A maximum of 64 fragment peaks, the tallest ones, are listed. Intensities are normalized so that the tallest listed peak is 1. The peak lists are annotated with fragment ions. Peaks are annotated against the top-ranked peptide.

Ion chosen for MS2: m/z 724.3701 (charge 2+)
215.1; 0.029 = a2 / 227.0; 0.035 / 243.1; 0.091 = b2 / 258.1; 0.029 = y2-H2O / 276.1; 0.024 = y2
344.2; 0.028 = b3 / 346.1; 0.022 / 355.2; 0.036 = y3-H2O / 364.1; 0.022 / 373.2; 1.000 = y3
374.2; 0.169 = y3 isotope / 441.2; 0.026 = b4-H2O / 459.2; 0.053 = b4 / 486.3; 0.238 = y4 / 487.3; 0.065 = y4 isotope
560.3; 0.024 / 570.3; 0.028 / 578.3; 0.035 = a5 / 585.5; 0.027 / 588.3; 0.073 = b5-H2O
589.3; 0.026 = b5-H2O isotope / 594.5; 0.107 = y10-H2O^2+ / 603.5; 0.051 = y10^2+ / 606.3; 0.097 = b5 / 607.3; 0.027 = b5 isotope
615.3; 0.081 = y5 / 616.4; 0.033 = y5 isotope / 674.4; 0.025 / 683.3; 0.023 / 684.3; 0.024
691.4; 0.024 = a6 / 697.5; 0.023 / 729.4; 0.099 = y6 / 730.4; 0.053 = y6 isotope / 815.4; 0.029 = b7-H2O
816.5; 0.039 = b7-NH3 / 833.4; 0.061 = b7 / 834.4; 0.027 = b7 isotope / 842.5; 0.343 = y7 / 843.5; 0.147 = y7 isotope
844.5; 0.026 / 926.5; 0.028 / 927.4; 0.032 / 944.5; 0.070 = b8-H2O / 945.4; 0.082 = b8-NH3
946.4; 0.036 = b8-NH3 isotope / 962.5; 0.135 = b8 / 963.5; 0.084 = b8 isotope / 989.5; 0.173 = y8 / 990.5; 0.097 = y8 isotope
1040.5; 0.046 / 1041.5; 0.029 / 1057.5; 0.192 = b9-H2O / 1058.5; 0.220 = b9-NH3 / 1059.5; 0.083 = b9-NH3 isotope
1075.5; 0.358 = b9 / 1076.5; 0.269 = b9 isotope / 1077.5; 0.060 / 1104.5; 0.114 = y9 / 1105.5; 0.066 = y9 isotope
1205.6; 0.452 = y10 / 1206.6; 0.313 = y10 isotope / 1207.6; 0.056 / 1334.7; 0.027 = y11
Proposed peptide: IETDFINEIPEK (almost certain)
Modified residues: none; Elemental formula: C65H102N14O23; Intensity explained: 92%; Bond coverage: 10 of 11; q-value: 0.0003; Order not fixed by the main ion series: E11-K12

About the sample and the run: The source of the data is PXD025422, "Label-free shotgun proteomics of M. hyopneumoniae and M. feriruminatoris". Organisms in this study: Mesomycoplasma hyopneumoniae 232 and Mycoplasma feriruminatoris. Washed cell pellets lysed in urea or SDS (FASP) buffer, reduced, alkylated, digested with Lys-C then trypsin, C18 desalted; nanoLC C18 120 min gradient on LTQ-Orbitrap Velos Pro, positive DDA top-20 CID. Recorded for this sample: strain: 232; material: cells; medium: Hayflick medium without glucose with 0.5% sodium pyruvate; time: 48 h growth. Digestion protease: trypsin. Mass spectrometer LTQ Orbitrap Velos, fragmentation CID. Fragment masses are of low resolution, good to about 0.5 m/z.